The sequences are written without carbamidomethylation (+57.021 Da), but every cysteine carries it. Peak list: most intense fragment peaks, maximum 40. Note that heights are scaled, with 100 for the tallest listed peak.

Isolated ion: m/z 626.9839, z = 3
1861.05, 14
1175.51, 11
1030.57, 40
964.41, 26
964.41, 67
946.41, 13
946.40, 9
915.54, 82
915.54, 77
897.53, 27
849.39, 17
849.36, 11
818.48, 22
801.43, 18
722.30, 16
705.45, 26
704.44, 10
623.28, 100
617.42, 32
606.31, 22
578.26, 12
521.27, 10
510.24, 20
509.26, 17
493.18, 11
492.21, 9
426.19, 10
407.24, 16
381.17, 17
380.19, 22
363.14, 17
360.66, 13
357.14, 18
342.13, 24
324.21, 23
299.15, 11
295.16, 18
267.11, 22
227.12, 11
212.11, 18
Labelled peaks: 704.44 [y6]; 818.48 [y7]; 915.54 [y8]; 1030.57 [y9]; 380.19 [b3]; 623.28 [b5]; 849.39 [b7]; 964.41 [b8]; 1175.51 [b10]; 897.53 [y8-H2O]; 946.40 [b8-H2O]; 267.11 [EH internal]
Proposed peptides:
#1 LEHENPEDPNSPLIFK (90%)
Mods: none
Calculated monoisotopic mass: 1877.9159 Da
Mass error: +7.4 ppm
Matched intensity: 44%
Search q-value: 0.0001
Order not shown by the fragments: L1-H3, E4-N5, P6-E7, S11-K16

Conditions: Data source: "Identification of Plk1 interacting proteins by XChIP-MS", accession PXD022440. Organism: Xenopus laevis. Formaldehyde cross-linked nuclei, sonication, immunoprecipitation with anti-Plk1 or pre-immune serum on protein A Sepharose, short SDS-PAGE, in-gel trypsin digestion; nanoRSLC C18 75 cm, 180 min gradient, TripleTOF 4600, DDA top 20 CID. Conditions of this sample: material: chromatin immunoprecipitate from sperm nuclei replicated in egg extract; extract: formaldehyde cross-linked chromatin immunoprecipitation, in-gel tryptic digest. Proteolysis: trypsin. Measurements were performed with TripleTOF 4600 as the instrument.